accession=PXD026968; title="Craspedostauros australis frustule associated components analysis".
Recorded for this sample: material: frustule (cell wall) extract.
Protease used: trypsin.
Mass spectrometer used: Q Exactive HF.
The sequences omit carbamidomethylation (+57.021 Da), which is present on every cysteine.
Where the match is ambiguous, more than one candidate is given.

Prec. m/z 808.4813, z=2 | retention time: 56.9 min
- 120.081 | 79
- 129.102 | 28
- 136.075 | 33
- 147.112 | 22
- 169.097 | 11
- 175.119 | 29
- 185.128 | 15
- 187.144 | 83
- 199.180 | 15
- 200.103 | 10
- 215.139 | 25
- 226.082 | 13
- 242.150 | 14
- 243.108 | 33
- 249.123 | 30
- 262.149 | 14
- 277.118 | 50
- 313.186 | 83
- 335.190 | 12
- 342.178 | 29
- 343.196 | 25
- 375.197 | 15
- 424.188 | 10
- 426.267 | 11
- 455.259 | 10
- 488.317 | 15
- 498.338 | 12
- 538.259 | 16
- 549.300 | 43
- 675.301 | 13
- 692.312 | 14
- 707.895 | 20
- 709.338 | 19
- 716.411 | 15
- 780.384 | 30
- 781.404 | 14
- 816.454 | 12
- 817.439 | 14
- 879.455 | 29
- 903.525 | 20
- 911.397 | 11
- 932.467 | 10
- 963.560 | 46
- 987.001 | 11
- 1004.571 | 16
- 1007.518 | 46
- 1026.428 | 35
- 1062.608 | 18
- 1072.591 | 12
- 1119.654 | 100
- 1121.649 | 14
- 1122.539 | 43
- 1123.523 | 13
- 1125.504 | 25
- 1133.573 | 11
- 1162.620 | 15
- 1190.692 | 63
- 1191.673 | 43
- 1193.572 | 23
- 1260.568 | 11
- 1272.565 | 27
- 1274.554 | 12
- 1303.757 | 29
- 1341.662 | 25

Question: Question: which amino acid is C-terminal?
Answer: Lysine, K.

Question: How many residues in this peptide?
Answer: 15 residues.

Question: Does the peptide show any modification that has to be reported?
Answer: None.

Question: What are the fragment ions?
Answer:
m/z 147.11: y(1)
m/z 335.19: y(3)
m/z 963.56: y(8)
m/z 1119.65: y(10)
m/z 1190.69: y(11)
m/z 1303.76: y(12)
m/z 716.41: y(13)^2
m/z 185.13: b(2)
m/z 313.19: b(3)
m/z 426.27: b(4)
m/z 816.45: b(8)
m/z 129.10: y(1)-H2O
m/z 707.90: y(13)-NH3^2
m/z 242.15: LAG internal
m/z 136.08: imm. Y

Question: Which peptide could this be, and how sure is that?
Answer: LAQLAGVYVRPLSTK
Estimated confidence: 0.99

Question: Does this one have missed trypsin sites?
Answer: There are none.